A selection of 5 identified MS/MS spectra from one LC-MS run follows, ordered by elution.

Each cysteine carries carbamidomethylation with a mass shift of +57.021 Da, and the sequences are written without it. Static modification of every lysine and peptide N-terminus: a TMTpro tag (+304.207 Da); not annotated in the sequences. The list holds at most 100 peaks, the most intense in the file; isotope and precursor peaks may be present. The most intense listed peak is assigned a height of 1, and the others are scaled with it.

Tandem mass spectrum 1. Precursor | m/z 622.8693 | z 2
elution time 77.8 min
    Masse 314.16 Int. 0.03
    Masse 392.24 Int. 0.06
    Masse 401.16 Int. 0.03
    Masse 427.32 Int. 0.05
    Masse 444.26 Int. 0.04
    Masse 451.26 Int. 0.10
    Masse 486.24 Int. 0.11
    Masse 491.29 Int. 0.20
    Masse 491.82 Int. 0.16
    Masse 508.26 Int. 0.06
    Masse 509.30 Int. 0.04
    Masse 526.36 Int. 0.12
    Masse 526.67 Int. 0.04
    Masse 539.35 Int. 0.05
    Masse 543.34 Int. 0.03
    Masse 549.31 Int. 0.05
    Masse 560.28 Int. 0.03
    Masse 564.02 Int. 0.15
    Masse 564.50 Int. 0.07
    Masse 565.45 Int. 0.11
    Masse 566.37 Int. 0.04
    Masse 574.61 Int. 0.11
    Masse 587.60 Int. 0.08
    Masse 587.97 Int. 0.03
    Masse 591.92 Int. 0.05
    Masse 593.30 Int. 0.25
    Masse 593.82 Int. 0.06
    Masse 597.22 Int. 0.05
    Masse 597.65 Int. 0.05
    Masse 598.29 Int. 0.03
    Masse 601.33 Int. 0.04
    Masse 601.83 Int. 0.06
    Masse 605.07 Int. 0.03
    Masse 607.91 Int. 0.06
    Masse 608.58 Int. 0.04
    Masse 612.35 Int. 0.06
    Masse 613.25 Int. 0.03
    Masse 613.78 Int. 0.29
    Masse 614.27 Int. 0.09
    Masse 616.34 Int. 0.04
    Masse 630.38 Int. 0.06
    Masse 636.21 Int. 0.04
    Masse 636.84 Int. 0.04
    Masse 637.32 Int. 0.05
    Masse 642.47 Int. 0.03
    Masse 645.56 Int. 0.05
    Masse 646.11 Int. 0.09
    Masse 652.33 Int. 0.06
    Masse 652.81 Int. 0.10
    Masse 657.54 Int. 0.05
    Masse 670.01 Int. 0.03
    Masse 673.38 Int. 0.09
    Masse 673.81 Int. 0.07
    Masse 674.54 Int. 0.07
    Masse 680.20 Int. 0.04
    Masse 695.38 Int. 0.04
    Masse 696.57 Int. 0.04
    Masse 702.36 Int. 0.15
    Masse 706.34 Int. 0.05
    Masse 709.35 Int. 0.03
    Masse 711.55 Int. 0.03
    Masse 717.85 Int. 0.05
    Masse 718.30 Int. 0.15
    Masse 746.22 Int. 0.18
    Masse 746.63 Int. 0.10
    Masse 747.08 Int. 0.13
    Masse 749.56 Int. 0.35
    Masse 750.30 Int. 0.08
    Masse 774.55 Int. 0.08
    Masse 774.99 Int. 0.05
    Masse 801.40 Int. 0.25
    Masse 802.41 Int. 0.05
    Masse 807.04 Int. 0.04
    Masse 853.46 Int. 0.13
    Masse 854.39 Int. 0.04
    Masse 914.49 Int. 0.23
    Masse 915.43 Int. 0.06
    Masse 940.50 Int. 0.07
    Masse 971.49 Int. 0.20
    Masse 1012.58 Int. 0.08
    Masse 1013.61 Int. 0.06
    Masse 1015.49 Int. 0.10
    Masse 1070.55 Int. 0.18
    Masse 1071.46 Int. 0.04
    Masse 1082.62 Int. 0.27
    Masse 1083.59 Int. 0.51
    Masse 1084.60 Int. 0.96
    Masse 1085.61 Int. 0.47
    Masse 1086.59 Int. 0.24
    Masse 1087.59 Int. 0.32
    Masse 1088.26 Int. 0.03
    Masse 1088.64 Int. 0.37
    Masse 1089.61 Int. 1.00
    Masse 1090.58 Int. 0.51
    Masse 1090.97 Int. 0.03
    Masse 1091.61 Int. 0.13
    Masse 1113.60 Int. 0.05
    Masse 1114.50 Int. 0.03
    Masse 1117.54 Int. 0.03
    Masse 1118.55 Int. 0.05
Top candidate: SFYVLGVR 90%
Calculated mass: 1243.7249 Da
Precursor mass error: -0.7 ppm
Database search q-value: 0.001
Peak annotations: 444.26 [y4], 543.34 [y5], 706.34 [y6], 853.46 [y7], 392.24 [b1], 539.35 [b2], 702.36 [b3], 801.40 [b4], 914.49 [b5], 971.49 [b6], 1070.55 [b7], 314.16 [y3-NH3], 613.78 [prec-H2O++], 802.41 [b4 M+1], 854.39 [y7 M+1], 915.43 [b5 M+1], 1071.46 [b7 M+1]

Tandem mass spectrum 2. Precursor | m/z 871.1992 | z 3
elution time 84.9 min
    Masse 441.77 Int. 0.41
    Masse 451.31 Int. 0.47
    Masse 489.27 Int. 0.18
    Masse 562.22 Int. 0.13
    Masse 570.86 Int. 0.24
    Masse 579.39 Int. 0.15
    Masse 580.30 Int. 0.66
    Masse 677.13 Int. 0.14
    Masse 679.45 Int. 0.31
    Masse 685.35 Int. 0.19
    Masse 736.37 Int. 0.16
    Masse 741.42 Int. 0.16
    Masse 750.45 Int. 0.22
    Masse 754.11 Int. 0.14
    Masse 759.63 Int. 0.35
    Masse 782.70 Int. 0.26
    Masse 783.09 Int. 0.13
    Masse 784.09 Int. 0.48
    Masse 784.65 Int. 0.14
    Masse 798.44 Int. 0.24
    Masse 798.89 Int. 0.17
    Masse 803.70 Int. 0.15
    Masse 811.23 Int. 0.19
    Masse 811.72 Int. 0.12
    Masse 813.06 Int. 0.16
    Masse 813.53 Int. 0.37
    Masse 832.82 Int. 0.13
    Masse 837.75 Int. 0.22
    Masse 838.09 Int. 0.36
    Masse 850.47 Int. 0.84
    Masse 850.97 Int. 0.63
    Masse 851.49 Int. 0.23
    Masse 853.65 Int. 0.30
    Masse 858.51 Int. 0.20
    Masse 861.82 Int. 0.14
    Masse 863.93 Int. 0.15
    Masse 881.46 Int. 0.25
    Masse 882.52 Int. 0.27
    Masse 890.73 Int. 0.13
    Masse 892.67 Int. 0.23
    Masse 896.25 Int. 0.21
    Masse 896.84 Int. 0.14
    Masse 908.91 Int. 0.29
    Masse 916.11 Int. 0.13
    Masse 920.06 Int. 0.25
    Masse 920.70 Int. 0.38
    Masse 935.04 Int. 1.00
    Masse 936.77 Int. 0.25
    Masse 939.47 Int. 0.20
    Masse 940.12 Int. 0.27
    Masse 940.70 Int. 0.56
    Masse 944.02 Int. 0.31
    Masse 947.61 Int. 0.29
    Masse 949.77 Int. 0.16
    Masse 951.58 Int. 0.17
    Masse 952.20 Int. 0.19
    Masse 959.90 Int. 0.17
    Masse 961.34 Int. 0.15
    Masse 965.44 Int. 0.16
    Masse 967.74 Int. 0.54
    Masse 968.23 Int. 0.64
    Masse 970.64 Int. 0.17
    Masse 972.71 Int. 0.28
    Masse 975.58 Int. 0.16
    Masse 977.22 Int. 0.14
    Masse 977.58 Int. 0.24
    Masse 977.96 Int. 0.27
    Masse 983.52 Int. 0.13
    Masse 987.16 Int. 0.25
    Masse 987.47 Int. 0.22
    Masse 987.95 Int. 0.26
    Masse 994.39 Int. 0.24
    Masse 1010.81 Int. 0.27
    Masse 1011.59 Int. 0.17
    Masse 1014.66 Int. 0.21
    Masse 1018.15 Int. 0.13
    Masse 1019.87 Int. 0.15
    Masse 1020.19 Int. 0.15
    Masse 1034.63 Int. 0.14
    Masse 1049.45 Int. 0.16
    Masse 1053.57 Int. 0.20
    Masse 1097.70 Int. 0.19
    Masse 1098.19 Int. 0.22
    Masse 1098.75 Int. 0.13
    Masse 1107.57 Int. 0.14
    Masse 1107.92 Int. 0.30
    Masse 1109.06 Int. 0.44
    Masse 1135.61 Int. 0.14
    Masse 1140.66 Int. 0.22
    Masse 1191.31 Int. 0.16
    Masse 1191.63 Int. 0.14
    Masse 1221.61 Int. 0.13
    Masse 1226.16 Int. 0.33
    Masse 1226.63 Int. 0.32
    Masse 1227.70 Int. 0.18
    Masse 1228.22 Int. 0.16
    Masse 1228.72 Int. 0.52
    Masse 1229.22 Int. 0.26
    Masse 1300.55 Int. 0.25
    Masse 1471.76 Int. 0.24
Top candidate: IAPQLSSEELVSLGKK 90%
Calculated mass: 2610.5778 Da
Precursor mass error: -0.8 ppm
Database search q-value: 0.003
Peak annotations: 451.31 [y1], 940.70 [y3], 1140.66 [y5], 741.42 [y8++], 949.77 [y12++], 1097.70 [y15++], 489.27 [b2], 1471.76 [b11], 736.37 [b11++]

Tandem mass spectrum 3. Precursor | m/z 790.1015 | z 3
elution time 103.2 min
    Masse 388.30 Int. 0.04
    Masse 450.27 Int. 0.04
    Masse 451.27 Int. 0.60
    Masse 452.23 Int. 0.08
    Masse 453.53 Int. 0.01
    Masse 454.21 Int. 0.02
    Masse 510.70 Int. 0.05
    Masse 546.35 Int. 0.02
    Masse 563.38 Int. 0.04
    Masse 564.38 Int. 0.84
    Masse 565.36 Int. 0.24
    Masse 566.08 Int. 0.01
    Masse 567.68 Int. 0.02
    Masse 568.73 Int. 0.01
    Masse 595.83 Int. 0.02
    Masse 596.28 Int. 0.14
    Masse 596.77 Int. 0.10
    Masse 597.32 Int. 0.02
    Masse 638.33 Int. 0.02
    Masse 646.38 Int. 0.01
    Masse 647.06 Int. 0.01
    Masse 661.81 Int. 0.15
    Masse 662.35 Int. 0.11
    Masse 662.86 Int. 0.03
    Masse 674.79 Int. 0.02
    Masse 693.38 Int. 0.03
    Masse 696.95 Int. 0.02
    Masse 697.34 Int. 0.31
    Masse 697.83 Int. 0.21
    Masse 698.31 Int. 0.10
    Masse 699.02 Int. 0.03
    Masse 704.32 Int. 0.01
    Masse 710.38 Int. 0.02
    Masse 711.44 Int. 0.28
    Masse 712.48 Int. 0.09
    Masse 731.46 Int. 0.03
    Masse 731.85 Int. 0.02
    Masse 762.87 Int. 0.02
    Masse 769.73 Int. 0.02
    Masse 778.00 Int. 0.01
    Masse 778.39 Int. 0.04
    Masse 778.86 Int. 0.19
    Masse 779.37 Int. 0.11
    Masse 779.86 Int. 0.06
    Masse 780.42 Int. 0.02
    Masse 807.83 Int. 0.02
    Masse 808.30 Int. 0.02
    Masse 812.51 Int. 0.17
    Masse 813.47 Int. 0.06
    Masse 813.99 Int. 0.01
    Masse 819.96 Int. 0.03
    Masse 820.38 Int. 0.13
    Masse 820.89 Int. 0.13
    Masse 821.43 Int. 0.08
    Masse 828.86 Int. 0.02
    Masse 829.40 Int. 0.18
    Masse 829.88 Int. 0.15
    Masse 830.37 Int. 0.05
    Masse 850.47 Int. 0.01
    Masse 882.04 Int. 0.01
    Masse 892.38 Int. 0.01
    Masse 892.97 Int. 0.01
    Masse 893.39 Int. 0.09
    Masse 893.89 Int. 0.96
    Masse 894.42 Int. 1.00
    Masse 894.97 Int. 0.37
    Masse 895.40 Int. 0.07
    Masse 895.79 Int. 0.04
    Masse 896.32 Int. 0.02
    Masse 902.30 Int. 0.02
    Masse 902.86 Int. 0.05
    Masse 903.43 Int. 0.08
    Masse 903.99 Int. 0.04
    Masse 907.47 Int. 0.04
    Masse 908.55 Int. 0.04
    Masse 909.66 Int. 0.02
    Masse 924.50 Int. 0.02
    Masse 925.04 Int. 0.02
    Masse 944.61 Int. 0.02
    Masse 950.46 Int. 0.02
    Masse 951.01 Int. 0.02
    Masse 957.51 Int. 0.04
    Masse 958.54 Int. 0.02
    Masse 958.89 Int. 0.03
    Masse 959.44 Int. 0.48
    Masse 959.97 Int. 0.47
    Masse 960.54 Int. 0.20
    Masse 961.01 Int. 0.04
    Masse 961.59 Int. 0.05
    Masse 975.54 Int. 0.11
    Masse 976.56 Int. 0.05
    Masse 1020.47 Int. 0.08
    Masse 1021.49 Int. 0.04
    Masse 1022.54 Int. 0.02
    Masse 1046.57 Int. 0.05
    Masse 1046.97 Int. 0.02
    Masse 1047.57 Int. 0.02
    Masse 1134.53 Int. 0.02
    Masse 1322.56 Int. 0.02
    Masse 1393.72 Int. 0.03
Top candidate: VNEM(+15.99)IIGGGMAYTFLK 99%
Calculated mass: 2367.2828 Da
Precursor mass error: -0.0 ppm
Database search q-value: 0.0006
Peak annotations: 451.27 [y1], 564.38 [y2], 711.44 [y3], 812.51 [y4], 975.54 [y5], 1046.57 [y6], 731.46 [y11++], 907.47 [b5], 1020.47 [b6], 596.28 [b9++], 1322.56 [b10], 661.81 [b10++], 1393.72 [b11], 697.34 [b11++], 778.86 [b12++], 829.40 [b13++], 959.44 [b15++], 546.35 [y2-H2O], 957.51 [y5-H2O], 820.38 [b13-H2O++], 893.89 [b14-H2O++], 950.46 [b15-H2O++], 452.23 [y1 M+1], 565.36 [y2 M+1], 712.48 [y3 M+1], 813.47 [y4 M+1], 958.54 [y5-H2O M+1], 976.56 [y5 M+1], 1021.49 [b6 M+1]

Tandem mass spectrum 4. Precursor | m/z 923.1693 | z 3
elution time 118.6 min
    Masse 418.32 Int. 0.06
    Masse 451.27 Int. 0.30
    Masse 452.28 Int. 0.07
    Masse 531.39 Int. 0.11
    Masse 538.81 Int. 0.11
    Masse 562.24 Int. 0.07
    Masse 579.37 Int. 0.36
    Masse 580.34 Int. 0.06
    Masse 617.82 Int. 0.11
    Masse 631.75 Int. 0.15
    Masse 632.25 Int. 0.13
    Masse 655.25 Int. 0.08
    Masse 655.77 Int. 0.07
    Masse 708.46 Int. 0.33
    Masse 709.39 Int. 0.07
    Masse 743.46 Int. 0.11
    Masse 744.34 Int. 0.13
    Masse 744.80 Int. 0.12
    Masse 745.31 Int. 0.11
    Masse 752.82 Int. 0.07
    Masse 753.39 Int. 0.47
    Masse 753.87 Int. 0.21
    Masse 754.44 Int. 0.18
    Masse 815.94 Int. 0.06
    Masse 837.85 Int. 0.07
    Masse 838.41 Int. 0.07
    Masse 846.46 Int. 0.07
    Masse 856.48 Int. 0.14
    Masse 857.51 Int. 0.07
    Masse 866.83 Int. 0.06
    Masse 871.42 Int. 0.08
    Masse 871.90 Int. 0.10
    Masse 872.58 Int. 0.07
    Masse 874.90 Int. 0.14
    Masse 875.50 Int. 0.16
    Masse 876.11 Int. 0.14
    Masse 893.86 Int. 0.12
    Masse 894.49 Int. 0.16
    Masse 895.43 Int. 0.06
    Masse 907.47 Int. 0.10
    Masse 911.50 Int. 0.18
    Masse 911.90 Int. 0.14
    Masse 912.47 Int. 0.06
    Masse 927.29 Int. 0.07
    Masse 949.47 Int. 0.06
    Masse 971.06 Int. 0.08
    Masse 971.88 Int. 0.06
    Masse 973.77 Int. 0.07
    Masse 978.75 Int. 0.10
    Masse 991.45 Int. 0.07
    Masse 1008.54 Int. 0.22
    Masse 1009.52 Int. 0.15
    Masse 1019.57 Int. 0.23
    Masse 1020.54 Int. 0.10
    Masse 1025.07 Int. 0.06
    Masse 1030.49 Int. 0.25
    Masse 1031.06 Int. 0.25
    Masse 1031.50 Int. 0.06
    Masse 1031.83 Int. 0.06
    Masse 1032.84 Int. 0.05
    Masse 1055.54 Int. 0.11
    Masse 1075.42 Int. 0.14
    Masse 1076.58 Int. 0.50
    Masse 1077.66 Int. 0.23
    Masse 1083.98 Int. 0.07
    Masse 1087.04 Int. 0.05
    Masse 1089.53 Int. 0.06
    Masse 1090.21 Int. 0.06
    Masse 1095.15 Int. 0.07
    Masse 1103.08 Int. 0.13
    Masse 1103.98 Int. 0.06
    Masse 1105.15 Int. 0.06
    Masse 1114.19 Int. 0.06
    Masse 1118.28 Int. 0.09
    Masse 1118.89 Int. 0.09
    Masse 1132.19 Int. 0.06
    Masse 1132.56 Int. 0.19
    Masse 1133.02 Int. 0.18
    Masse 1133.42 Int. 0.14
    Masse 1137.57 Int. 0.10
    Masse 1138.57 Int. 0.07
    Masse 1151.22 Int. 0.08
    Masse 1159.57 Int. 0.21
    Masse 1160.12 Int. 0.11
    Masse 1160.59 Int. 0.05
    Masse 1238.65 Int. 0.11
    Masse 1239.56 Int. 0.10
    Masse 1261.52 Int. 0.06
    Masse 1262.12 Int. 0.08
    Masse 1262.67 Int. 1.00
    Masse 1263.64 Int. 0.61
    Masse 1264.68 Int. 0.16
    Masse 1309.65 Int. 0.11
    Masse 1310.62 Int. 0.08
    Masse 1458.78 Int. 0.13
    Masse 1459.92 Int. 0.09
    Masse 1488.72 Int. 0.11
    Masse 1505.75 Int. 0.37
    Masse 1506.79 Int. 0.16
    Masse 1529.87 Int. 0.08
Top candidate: LLPDIYGWPVATENWEQK 99%
Calculated mass: 2766.4878 Da
Precursor mass error: -0.6 ppm
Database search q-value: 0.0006
Source protein: Neprilysin (MME, F7H3Y6)
Species: Macaca mulatta
Peak annotations: 451.27 [y1], 579.37 [y2], 708.46 [y3], 894.49 [y4], 1008.54 [y5], 1137.57 [y6], 1238.65 [y7], 1309.65 [y8], 1505.75 [y10], 753.39 [y10++], 846.46 [y11++], 874.90 [y12++], 1118.89 [y16++], 418.32 [b1], 531.39 [b2], 743.46 [b4], 856.48 [b5], 1019.57 [b6], 1076.58 [b7], 1262.67 [b8], 1458.78 [b10], 1529.87 [b11], 815.94 [b12++], 1030.49 [b15++], 1095.15 [b16++], 1159.57 [b17++], 991.45 [y5-NH3], 1488.72 [y10-NH3], 871.42 [b13-H2O++], 452.28 [y1 M+1], 580.34 [y2 M+1], 709.39 [y3 M+1], 857.51 [b5 M+1], 895.43 [y4 M+1], 1009.52 [y5 M+1], 1020.54 [b6 M+1], 1077.66 [b7 M+1], 1138.57 [y6 M+1], 1239.56 [y7 M+1], 1263.64 [b8 M+1], 1310.62 [y8 M+1], 1459.92 [b10 M+1], 1506.79 [y10 M+1]

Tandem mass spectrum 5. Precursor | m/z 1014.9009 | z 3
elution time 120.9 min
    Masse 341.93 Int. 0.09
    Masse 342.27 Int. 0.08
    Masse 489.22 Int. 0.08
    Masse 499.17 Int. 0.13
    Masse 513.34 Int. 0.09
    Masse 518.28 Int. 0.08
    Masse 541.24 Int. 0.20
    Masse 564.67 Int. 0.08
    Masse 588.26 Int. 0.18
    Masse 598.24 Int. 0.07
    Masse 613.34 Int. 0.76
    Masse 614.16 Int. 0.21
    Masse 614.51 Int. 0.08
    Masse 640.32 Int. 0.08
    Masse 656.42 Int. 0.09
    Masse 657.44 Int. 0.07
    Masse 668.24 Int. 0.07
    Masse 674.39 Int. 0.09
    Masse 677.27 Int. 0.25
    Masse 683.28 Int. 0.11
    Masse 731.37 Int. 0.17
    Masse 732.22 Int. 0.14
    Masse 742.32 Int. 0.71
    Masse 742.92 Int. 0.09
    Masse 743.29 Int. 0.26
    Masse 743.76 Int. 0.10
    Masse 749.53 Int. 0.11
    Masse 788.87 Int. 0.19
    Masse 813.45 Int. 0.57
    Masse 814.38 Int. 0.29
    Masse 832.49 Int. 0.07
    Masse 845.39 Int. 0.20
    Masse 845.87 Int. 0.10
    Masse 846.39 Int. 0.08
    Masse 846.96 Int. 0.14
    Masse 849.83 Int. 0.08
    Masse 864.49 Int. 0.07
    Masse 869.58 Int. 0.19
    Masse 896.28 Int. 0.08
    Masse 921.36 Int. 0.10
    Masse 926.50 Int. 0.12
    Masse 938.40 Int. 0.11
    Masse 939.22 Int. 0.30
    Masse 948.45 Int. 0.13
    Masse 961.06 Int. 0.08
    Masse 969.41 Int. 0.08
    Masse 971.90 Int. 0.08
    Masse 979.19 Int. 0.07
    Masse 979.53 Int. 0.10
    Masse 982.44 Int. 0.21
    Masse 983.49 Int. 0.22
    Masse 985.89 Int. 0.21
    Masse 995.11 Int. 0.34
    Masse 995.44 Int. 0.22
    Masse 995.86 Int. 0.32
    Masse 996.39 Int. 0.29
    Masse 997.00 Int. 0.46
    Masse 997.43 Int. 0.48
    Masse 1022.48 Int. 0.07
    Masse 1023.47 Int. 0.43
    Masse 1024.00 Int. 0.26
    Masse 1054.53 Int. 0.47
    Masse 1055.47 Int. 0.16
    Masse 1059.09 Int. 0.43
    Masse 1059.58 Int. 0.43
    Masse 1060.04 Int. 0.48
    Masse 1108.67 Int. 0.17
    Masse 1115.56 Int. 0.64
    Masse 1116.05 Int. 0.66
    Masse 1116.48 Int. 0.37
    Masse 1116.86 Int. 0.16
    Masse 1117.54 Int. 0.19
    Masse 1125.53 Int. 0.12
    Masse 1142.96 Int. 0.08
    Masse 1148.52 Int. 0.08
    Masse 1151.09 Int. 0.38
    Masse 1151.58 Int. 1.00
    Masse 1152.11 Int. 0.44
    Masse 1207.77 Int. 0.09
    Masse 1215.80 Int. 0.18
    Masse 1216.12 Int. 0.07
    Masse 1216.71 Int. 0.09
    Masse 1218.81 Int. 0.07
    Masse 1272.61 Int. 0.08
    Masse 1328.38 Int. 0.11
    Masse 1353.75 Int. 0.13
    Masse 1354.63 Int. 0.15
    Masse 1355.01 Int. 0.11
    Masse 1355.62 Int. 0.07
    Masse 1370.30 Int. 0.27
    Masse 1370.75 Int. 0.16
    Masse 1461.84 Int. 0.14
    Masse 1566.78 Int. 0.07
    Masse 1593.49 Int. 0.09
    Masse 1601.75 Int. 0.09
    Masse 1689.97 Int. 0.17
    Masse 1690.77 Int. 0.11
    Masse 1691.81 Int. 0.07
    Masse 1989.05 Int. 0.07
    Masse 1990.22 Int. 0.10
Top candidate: LLGLYGTPDNIDIWIGAIAEPLVER 99%
Calculated mass: 3041.6762 Da
Precursor mass error: +1.5 ppm
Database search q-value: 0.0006
Peak annotations: 613.34 [y5], 742.32 [y6], 813.45 [y7], 926.50 [y8], 997.43 [y9], 1054.53 [y10], 1353.75 [y12], 677.27 [y12++], 588.26 [b3], 864.49 [b5], 1022.48 [b7], 1461.84 [b11], 731.37 [b11++], 788.87 [b12++], 1689.97 [b13], 845.39 [b13++], 938.40 [b14++], 1989.05 [b15], 995.11 [b15++], 1023.47 [b16++], 1059.58 [b17++], 1116.05 [b18++], 1151.58 [b19++], 1215.80 [b20++], 1370.30 [b23++], 979.53 [y9-H2O], 668.24 [y12-H2O++], 513.34 [b2-H2O], 499.17 [y4-NH3 or y9++], 614.16 [y5 M+1], 814.38 [y7 M+1], 1055.47 [y10 M+1], 1990.22 [b15 M+1]

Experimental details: The origin of the sample is Macaca mulatta. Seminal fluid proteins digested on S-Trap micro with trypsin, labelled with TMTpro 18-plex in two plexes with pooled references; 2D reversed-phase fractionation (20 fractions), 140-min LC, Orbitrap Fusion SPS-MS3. Sample conditions: run type: fraction series; material: seminal fluid; mixed conditions: pre-THC, moderate THC, heavy THC and post-discontinuation samples plus pooled reference. Proteins were cut into peptides with trypsin. Run on Orbitrap Fusion. Fragment m/z values are accurate only to about 0.5.